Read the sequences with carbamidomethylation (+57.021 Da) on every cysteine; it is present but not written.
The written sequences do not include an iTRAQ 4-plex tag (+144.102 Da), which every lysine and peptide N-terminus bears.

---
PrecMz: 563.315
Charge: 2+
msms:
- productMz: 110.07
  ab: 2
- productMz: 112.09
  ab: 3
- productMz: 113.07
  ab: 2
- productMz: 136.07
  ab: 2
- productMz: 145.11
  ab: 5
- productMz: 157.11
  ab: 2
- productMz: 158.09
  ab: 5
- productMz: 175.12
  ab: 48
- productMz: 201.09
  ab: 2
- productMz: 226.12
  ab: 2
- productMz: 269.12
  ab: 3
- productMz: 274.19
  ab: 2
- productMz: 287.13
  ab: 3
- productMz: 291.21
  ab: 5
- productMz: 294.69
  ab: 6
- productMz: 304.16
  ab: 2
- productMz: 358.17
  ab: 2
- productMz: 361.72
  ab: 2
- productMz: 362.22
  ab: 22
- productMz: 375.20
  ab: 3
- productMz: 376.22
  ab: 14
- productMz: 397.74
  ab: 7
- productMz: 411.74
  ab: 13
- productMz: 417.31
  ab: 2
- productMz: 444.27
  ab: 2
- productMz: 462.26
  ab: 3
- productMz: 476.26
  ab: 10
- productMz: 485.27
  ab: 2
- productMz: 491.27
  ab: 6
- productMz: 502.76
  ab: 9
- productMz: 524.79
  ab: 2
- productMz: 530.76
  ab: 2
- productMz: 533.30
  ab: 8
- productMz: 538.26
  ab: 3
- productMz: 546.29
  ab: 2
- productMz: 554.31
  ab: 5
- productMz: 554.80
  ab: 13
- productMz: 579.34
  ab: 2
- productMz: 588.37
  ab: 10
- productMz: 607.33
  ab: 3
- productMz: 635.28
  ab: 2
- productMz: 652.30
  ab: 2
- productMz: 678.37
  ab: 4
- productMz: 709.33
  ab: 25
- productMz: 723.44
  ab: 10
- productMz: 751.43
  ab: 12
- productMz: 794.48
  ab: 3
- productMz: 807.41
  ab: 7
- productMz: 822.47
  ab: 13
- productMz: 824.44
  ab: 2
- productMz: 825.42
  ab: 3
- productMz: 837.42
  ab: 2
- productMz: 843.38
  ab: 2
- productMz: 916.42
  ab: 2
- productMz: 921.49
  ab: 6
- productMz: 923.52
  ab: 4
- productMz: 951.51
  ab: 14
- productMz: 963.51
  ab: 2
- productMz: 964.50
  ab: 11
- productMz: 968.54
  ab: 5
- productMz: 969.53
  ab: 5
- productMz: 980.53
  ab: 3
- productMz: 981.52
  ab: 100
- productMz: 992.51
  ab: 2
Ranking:
#1 KGNYAER, 99%
Mods: only the fixed ones; Chemical formula: C43[13C]6H80N14[15N]2O14; Calculated mass: 1124.6182 Da; Explained intensity: 48%; Bonds covered: 6 of 6; Neutral mass: 1124.615 Da; Order taken from the database: none
Peak assignments: {"imm R-NH3": 112.09, "imm Y": 136.07, "cleaved tag": 145.11, "y1-H2O": 157.11, "y1-NH3": 158.09, "y1": 175.12, "internal AE": 201.09, "y2-NH3": 287.13, "y2": 304.16, "y3-NH3": 358.17, "y3": 375.20, "b4++": 376.22, "b5++": 411.74, "b1": 417.31, "b6++": 476.26, "y4": 538.26, "prec-H2O++": 554.31, "prec-NH3++": 554.80, "b3": 588.37, "y5-NH3": 635.28, "y5": 652.30, "y6": 709.33, "a4": 723.44, "b4": 751.43, "a5": 794.48, "b5": 822.47, "a6": 923.52, "b6": 951.51}

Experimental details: Derived from Mus musculus. Sample details: material: sperm; itraq mix: Cmtm4 knockout and wild type. The protease here was trypsin. Spectrometer: Q Exactive.